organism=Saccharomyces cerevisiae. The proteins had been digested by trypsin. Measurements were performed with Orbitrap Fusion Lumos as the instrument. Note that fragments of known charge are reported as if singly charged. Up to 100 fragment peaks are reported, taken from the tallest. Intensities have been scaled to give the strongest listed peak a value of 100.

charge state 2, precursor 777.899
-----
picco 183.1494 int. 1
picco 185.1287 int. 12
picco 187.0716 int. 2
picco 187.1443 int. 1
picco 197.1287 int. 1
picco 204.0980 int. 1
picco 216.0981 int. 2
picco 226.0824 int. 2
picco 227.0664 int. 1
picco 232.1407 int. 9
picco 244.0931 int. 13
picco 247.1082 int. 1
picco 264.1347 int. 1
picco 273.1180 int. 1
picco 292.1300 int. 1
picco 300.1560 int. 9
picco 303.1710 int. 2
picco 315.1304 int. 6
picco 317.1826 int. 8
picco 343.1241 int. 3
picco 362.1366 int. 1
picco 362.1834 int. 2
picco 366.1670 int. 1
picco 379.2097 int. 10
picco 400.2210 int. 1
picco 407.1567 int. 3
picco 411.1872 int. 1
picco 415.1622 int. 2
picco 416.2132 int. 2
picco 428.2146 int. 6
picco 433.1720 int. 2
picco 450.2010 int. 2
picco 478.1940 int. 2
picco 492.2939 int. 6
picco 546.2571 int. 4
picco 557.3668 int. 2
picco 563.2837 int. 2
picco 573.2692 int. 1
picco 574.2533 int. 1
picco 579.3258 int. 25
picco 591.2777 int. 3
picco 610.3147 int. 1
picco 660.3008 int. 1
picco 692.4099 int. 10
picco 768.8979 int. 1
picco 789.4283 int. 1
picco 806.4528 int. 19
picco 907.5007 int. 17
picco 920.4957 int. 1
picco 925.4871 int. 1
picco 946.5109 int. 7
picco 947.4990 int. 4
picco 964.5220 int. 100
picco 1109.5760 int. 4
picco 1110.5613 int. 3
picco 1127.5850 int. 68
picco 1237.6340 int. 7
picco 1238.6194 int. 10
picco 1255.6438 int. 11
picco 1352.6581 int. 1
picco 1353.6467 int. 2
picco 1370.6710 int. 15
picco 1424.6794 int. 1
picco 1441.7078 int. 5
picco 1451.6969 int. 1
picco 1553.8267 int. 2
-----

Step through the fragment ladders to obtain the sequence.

The precursor sits at m/z 777.899 with charge 2+, so the neutral mass is 1553.783 Da.

Reading from the C-terminal end, the y series starts at water plus a proton (19.018):
y2 232.1407: +213.1229 = maybe G + R, or N + V; order not shown
y3 379.2097: +147.0690 = F
y4 492.2939: +113.0842 = L/I
y5 579.3258: +87.0319 = S
y6 692.4099: +113.0841 = L/I
y7 806.4528: +114.0429 = N
y8 907.5007: +101.0479 = T
y9 964.5220: +57.0213 = G
y10 1127.5850: +163.0630 = Y
y11 1255.6438: +128.0588 = Q
y12 1370.6710: +115.0272 = D
y13 1441.7078: +71.0368 = A
Step from the last y ion to MH+: 113.08 = L/I

The b ions, taken from the N-terminus, build up from a proton (1.007):
b2 185.1287: +184.1214 = maybe A + L/I; order not shown
b3 300.1560: +115.0273 = D
b4 428.2146: +128.0586 = Q
b5 591.2777: +163.0631 = Y

Result: LADQYGTNLSLF(213.1229 Da), incomplete where a mass is shown. Any L could be I.

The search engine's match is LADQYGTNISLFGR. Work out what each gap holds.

Gap 213.1229 -> GR (213.123)
Total: 1553.784 Da calculated, 1553.783 Da from the precursor.

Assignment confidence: secure, 99%
Annotation: 964.5220 (y9), 1127.5850 (y10), 579.3258 (y5), 806.4528 (y7), 907.5007 (y8), 1370.6710 (y12), 244.0931 (internal-DQ), 185.1287 (b2), 1255.6438 (y11), 379.2097 (y3), 692.4099 (y6), 1238.6194 (y11-NH3), 232.1407 (y2), 300.1560 (b3), 1237.6340 (y11-H2O), 946.5109 (y9-H2O), 315.1304 (internal-ADQ), 428.2146 (b4), 492.2939 (y4), 1441.7078 (y13), 1109.5760 (y10-H2O), 947.4990 (y9-NH3), 407.1567 (internal-DQY), 591.2777 (b5), 1110.5613 (y10-NH3), 187.0716 (internal-AD), 563.2837 (a5), 478.1940 (internal-ADQY), 362.1834 (y3-NH3), 1353.6467 (y12-NH3), 416.2132 (internal-TNIS), 216.0981 (internal-TN), 450.2010 (internal-QYGT), 1352.6581 (y12-H2O), 264.1347 (internal-QY-CO), 292.1300 (internal-QY), 400.2210 (a4), 273.1180 (internal-GTN), 789.4283 (y7-NH3), 573.2692 (b5-H2O), 411.1872 (b4-NH3), 1424.6794 (y13-NH3), 574.2533 (b5-NH3), 768.8979 (prec-H2O^2)